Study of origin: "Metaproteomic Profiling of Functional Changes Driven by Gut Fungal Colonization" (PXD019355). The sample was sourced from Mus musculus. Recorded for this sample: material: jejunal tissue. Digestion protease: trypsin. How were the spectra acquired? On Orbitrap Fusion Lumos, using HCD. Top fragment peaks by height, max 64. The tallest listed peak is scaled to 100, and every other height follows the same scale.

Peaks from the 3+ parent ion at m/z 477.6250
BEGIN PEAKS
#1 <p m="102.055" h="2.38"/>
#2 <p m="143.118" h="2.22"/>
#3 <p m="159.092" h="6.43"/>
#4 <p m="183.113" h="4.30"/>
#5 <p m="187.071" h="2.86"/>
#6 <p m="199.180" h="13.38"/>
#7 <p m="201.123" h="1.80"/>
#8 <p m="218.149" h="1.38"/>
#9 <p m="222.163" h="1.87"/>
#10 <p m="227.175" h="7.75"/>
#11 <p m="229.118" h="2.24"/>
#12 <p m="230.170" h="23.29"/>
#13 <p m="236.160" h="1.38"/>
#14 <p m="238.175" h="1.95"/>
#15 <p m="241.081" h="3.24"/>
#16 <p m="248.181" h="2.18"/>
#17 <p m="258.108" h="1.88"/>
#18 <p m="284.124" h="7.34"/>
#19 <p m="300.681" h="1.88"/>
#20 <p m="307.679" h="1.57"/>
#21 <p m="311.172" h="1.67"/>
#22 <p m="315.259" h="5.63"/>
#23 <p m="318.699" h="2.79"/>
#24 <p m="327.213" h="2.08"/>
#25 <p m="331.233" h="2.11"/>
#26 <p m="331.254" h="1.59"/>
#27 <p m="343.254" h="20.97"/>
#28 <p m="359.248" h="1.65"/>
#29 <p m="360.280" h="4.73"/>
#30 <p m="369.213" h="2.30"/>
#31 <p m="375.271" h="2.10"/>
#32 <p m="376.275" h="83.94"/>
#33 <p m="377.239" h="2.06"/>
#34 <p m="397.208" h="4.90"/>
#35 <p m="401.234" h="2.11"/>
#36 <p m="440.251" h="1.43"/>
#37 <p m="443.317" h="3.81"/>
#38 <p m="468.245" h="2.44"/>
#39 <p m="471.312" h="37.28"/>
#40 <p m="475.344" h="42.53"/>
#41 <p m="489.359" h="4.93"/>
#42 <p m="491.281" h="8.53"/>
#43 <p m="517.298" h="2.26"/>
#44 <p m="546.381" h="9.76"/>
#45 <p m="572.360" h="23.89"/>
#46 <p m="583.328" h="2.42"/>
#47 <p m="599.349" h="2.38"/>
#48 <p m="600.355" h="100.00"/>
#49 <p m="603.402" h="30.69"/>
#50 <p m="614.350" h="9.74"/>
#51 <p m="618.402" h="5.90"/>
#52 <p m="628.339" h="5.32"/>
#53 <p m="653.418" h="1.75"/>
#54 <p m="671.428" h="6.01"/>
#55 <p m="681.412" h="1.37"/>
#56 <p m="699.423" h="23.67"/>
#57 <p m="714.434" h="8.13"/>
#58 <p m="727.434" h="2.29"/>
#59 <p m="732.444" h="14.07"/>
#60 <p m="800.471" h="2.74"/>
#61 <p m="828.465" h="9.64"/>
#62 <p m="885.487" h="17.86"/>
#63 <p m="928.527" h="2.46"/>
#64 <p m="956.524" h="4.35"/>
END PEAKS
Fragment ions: 376.275 (y1), 475.344 (y2), 238.175 (y2 2+), 546.381 (y3), 603.402 (y4), 732.444 (y5), 343.254 (b1), 471.312 (b2), 600.355 (b3), 699.423 (b4), 828.465 (b5), 885.487 (b6), 956.524 (b7), 359.248 (y1-NH3), 714.434 (y5-H2O), 583.328 (b3-NH3), 681.412 (b4-H2O), 315.259 (a1), 443.317 (a2), 572.360 (a3), 671.428 (a4), 800.471 (a5), 928.527 (a7), 187.071 (internal EG), 201.123 (internal EV-CO), 229.118 (internal EV), 258.108 (internal QE), 102.055 (imm(E)), 230.170 (tag ion)
Proposed sequence: [TMT6plex]-LQEVEGAVK[TMT6plex]
Certainty: almost certain
Runners-up: -
Molecular formula: C58[13C]8H113N13[15N]2O19
Error: -1.0 ppm
Matched intensity: 79%
Bond coverage: 8 of 8
Source protein: Myosin-11 (Myh11, O08638)
Organism: Mus musculus
Measured neutral mass: 1429.853 Da